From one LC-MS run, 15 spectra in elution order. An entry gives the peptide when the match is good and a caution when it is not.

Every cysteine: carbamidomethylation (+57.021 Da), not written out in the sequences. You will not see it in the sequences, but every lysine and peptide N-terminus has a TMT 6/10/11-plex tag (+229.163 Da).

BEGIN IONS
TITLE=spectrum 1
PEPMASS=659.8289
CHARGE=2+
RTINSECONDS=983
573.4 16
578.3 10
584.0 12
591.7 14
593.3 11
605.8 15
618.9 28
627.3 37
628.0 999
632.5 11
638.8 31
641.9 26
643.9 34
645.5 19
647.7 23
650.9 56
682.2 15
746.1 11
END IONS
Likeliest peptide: TLESM[+15.9949]SSYR - 60%
Precursor neutral mass: 1317.643 Da
Peak labels:
650.9,prec-H2O 2+

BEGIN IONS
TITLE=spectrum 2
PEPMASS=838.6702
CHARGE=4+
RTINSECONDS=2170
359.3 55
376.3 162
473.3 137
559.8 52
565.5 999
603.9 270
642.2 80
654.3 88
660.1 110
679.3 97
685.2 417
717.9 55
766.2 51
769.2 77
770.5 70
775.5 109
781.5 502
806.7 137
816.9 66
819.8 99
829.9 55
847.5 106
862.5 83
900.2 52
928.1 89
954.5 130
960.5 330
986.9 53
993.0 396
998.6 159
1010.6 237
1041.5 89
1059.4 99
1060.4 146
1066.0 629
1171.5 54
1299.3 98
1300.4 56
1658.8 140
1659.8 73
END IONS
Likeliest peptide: ENPPVEDSSDEDDKRNQGNLYDK - 99%
Elemental formula: C132[13C]12H226N35[15N]3O53
Calculated mass: 3350.6471 Da
Bond coverage: 12 of 22
Precursor neutral mass: 3350.652 Da
Peak labels:
359.3,b1
376.3,y1
473.3,b2
603.9,y11 3+
642.2,y12 3+
654.3,y3
685.2,y13 3+
781.5,y16 3+
819.8,y17 3+
829.9,b13 2+
847.5,y10 2+
862.5,b19 3+
900.2,b20 3+
928.1,y20 3+
960.5,y21 3+
993.0,b22 3+
998.6,y22 3+
1010.6,b7
1171.5,y16 2+
1658.8,b13
1659.8,b13 isotope

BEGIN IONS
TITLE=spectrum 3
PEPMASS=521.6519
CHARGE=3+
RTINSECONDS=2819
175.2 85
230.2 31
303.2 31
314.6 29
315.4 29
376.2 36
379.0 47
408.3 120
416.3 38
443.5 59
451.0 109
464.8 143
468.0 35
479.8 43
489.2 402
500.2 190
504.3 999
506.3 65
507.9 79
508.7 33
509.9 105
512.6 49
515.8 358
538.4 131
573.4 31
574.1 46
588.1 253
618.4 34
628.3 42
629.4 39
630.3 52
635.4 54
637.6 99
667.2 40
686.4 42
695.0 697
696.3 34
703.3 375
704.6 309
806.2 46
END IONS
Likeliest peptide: KNNLFVVDR - 99%
Elemental formula: C65[13C]8H121N17[15N]2O18
Calculated mass: 1561.9346 Da
Bond coverage: 7 of 8
Precursor neutral mass: 1561.934 Da
Peak labels:
175.2,y1
408.3,b3 2+
464.8,b4 2+
489.2,y8 2+
515.8,prec-H2O 3+
538.4,b5 2+
588.1,b6 2+
635.4,y5
637.6,b7 2+
695.0,b8 2+

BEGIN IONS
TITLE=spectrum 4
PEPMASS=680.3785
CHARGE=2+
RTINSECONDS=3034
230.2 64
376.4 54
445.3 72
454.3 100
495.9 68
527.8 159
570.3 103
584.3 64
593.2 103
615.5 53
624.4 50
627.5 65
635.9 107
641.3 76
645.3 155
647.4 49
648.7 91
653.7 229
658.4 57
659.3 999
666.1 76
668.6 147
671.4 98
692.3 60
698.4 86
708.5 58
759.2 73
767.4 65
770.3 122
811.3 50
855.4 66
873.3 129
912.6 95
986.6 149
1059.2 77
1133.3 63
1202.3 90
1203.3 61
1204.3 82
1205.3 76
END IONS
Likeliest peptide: AFGYVCGK - 90%
Elemental formula: C57[13C]8H100N12[15N]2O15S
Calculated mass: 1358.7422 Da
Bond coverage: 5 of 7
Precursor neutral mass: 1358.742 Da
Peak labels:
376.4,y1
593.2,y3
668.6,b4
671.4,prec-H2O 2+
692.3,y4
767.4,b5
855.4,y5
912.6,y6

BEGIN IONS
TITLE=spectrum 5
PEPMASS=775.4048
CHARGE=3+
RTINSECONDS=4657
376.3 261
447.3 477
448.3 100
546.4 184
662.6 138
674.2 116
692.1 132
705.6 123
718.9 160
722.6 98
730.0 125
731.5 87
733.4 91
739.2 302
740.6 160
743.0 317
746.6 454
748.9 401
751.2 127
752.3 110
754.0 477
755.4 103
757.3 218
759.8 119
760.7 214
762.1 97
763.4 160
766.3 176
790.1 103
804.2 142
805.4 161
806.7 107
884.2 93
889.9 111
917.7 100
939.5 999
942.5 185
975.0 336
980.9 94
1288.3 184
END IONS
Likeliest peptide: ASGISTPVSNDMCTQVAK - 90%
Elemental formula: C91[13C]8H168N24[15N]2O33S2
Calculated mass: 2323.1918 Da
Bond coverage: 6 of 17
Precursor neutral mass: 2323.193 Da
Peak labels:
376.3,y1
447.3,y2
448.3,y2 isotope
546.4,y3
692.1,y10 2+
766.3,b13-H2O 2+
790.1,y12 2+
884.2,y14 2+
889.9,b15 2+
939.5,b16 2+
942.5,b8
975.0,b17 2+

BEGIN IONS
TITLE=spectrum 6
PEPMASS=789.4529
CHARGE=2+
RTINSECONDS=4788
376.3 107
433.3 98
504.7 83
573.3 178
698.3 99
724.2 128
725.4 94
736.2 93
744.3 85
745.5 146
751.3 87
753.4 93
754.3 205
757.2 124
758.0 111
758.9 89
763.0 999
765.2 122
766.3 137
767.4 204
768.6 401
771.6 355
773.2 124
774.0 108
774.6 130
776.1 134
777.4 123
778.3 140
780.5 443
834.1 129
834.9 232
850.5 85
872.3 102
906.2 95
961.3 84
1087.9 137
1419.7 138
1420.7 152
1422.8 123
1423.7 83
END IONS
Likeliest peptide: TELVCELQK - 90%
Elemental formula: C63[13C]8H122N14[15N]2O21S
Calculated mass: 1576.8900 Da
Bond coverage: 3 of 8
Precursor neutral mass: 1576.891 Da
Peak labels:
376.3,y1
573.3,b3
780.5,prec-H2O 2+
961.3,b6

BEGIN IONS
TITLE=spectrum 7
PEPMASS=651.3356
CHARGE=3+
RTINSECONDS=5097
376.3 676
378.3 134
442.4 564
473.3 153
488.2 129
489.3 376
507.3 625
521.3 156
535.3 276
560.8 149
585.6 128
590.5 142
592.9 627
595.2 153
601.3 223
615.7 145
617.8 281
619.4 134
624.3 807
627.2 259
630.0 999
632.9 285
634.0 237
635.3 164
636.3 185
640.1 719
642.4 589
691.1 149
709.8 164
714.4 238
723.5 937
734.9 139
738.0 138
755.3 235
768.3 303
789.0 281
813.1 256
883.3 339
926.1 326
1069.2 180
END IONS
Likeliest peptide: QHM[+15.9949]LQWDNFMK - 99%
Elemental formula: C82[13C]8H136N20[15N]2O22S2
Calculated mass: 1950.9850 Da
Bond coverage: 5 of 10
Precursor neutral mass: 1950.985 Da
Peak labels:
376.3,y1
378.3,b4 2+
442.4,y5 2+ or b5 2+
507.3,y2
535.3,y6 2+ or b6 2+
592.9,b7 2+
624.3,b3-H2O
636.3,y3-H2O
642.4,b3
714.4,b9-H2O 2+
723.5,b9 2+
755.3,b4
768.3,y4
789.0,b10 2+ or y10-H2O 2+
883.3,y5 or b5
1069.2,y6 or b6

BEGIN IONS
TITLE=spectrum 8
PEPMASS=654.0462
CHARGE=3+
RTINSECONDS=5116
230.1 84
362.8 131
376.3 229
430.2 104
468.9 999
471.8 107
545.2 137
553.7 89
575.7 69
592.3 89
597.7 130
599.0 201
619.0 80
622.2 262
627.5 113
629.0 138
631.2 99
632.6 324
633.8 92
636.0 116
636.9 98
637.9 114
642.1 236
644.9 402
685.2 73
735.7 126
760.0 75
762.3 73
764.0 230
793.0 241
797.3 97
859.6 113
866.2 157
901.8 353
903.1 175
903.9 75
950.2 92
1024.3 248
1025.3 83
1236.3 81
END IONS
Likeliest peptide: HKPDLFSWDK - 99%
Elemental formula: C84[13C]12H145N18[15N]3O22
Calculated mass: 1959.1187 Da
Bond coverage: 7 of 9
Precursor neutral mass: 1959.117 Da
Peak labels:
362.8,b2 2+
376.3,y1
468.9,b4 2+
599.0,b6 2+
619.0,y8 2+
642.1,b7 2+
735.7,b8 2+
764.0,y4
793.0,b9 2+
797.3,y9 2+
1024.3,y6
1025.3,y6 isotope
1236.3,y8

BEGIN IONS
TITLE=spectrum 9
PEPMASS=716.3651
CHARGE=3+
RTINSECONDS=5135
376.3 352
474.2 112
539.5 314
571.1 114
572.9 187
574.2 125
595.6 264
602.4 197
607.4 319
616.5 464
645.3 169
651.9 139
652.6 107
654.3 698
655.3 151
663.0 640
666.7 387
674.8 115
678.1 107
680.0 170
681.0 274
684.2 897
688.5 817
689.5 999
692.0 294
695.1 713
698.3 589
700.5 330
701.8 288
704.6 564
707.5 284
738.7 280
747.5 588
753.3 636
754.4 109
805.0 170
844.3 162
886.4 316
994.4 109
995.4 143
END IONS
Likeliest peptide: VQNEGSWNSYVDYK - 90%
Elemental formula: C91[13C]8H145N21[15N]2O30
Calculated mass: 2146.0737 Da
Bond coverage: 8 of 13
Precursor neutral mass: 2146.073 Da
Peak labels:
376.3,y1
539.5,y2
572.9,b8 2+
607.4,b9-H2O 2+
616.5,b9 2+
654.3,y3
655.3,y3 isotope
698.3,b10 2+
700.5,b4
747.5,b11 2+
753.3,y4
754.4,y4 isotope
805.0,b12 2+
844.3,b6
886.4,b13 2+

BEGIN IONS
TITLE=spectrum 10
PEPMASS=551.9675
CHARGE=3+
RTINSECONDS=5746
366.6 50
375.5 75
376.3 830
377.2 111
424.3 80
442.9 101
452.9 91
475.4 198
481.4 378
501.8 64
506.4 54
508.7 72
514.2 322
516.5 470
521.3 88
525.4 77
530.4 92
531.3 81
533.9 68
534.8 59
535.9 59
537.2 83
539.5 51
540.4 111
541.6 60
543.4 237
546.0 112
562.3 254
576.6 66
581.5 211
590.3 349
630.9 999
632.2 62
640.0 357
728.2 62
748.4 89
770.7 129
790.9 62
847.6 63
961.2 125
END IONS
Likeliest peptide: CALCIGGMSVK - 99%
Elemental formula: C64[13C]8H126N16[15N]2O19S3
Calculated mass: 1652.8818 Da
Bond coverage: 6 of 10
Precursor neutral mass: 1652.881 Da
Peak labels:
366.6,y5-H2O 2+
376.3,y1
377.2,y1 isotope
424.3,b5 2+
452.9,b6 2+
475.4,y2
481.4,b7 2+
546.0,prec-H2O 3+
562.3,y3
581.5,b9-H2O 2+
590.3,b9 2+
630.9,b10-H2O 2+
640.0,b10 2+
847.6,b5

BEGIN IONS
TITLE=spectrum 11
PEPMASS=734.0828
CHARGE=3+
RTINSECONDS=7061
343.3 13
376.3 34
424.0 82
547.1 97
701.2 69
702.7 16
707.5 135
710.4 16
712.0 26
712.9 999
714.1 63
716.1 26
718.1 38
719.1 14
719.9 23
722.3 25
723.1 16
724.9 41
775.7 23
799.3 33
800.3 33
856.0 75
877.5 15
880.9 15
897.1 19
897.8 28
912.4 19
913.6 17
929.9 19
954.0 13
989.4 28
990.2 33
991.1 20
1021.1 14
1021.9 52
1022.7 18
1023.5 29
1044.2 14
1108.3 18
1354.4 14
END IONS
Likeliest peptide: IM[+15.9949]PASTFDMDKLK - 85%; or IMPASTFDM[+15.9949]DKLK - 5%
These differ only in where the modification sits.
Elemental formula: C90[13C]12H169N18[15N]3O27S2
Calculated mass: 2199.2252 Da
Bond coverage: 3 of 12
Precursor neutral mass: 2199.227 Da
Peak labels (top candidate):
376.3,y1
424.0,b6 2+ or y3 2+
547.1,y5 2+
856.0,y11 2+

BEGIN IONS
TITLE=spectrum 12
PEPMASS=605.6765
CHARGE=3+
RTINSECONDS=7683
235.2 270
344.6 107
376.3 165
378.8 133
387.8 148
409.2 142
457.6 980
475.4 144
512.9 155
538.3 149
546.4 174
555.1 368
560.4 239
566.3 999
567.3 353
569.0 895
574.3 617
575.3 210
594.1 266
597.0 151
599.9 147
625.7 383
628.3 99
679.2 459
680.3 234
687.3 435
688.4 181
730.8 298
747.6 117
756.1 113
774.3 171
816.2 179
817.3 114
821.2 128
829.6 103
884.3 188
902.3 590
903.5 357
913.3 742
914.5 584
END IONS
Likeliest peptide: TSGVLSQPHLPFFR - 99%
Elemental formula: C82[13C]4H132N21[15N]O21
Calculated mass: 1814.0042 Da
Bond coverage: 10 of 13
Precursor neutral mass: 1814.008 Da
Peak labels:
235.2,y3 2+
457.6,y7 2+
566.3,y4
567.3,y4 isotope
569.0,b9 2+
574.3,b4
575.3,b4 isotope
625.7,b10 2+
679.2,y5
680.3,y5 isotope
687.3,b5
688.4,b5 isotope
747.6,b12 2+
774.3,b6
816.2,y6
817.3,y6 isotope
821.2,b13 2+
884.3,b7-H2O
902.3,b7
913.3,y7

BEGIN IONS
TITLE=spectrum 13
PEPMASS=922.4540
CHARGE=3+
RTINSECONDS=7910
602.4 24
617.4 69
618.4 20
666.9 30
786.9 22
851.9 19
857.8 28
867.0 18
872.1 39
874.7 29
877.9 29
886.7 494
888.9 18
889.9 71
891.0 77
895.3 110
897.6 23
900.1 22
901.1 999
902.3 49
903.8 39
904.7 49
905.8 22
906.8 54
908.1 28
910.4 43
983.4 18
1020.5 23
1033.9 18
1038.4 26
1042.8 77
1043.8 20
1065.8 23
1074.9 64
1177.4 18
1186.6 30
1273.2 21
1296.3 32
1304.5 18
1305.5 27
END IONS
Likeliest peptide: VSQLEM[+15.9949]ELEEERNNSDLLSER - 90%
Elemental formula: C110[13C]4H190N31[15N]O45S
Calculated mass: 2764.3388 Da
Bond coverage: 4 of 20
Precursor neutral mass: 2764.340 Da
Peak labels:
602.4,y10 2+
617.4,y5
618.4,y5 isotope
666.9,y11 2+
1296.3,b20 2+

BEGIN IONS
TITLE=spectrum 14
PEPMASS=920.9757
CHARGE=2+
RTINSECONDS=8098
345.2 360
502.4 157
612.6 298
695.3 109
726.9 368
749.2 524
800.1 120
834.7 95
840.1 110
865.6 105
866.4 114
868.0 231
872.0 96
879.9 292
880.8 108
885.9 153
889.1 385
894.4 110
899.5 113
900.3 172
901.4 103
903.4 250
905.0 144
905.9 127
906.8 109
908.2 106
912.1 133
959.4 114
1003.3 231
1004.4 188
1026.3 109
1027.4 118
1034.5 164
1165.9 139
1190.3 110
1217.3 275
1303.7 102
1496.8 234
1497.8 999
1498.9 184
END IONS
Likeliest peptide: DPPIYSVGAFENFR - 60%
Precursor neutral mass: 1839.937 Da
Peak labels:
345.2,b1
695.3,y5-NH3
749.2,y13 2+
912.1,prec-H2O 2+
1026.3,y9
1496.8,y13

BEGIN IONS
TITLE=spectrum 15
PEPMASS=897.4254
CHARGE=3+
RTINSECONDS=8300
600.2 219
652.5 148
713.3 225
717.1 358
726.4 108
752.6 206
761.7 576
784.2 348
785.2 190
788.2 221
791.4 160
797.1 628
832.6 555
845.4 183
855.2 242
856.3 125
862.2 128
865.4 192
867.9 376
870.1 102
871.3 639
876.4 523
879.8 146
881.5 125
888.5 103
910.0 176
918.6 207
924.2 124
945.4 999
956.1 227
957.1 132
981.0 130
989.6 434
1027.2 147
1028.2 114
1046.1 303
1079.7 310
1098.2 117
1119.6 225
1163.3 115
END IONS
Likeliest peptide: SFVEVNEEGTEAAAATAAIM[+15.9949]MM[+15.9949]R - 40%; or SFVEVNEEGTEAAAATAAIM[+15.9949]M[+15.9949]MR - 35%; or SFVEVNEEGTEAAAATAAIMM[+15.9949]M[+15.9949]R - 15%
These differ only in where the modification sits.
Precursor neutral mass: 2689.254 Da
Peak labels (top candidate):
600.2,y4
713.3,y5
761.7,b12 2+
784.2,y6
785.2,y6 isotope
791.4,b5
797.1,b13 2+
832.6,b14 2+
855.2,y7
856.3,y7 isotope
867.9,b15 2+
888.5,b6-NH3
918.6,b16 2+
989.6,b18 2+
1027.2,y9
1028.2,y9 isotope
1046.1,b19 2+
1119.6,b20 2+
1163.3,b8

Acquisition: The sample derives from Homo sapiens. Cells and islets lysed, FASP digestion, TMT 11-plex labelling, offline basic pH reversed-phase fractionation into 12 fractions; nanoLC (Accucore C18, 2.5 h gradient) on Orbitrap Fusion with multi-notch SPS-MS3 quantification. The sample: run type: fraction series; material: hiPSC-derived pancreatic endocrine cells and adult pancreatic islets (mixed in TMT pool); extract: basic pH reversed-phase peptide fraction. The proteins were cleaved with trypsin. Instrument = Orbitrap Fusion; fragmentation = CID. Fragment tolerance: 0.5 m/z.